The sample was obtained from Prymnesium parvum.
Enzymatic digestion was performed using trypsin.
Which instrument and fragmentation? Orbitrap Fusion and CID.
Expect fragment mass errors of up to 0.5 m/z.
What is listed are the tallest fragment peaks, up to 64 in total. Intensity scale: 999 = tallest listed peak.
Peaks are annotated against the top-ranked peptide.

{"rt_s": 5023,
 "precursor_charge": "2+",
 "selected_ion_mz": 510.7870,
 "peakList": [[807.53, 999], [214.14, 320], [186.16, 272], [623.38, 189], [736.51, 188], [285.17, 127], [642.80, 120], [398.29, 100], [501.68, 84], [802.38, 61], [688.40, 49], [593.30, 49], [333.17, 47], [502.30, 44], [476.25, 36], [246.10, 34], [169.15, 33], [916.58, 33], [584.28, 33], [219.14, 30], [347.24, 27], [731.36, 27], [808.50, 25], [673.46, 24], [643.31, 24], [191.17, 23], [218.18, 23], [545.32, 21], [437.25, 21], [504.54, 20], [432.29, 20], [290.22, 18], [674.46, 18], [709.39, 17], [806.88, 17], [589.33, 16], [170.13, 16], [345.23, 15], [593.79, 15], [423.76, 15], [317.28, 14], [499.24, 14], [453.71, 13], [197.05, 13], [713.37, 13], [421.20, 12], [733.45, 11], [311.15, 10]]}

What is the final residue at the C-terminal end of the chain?
Lysine, symbol K.

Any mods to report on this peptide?
No, none.

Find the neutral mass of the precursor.
Applying (m/z − 1.00728) × 2 yields 1019.559 Da.

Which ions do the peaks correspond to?
347.24 (y3); 476.25 (y4); 623.38 (y5); 736.51 (y6); 807.53 (y7); 214.14 (b2); 285.17 (b3); 398.29 (b4); 545.32 (b5); 186.16 (a2); 501.68 (parent-H2O²⁺); 808.50 (y7 13C)

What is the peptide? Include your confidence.
NVALFESLK
Est. probability: 0.99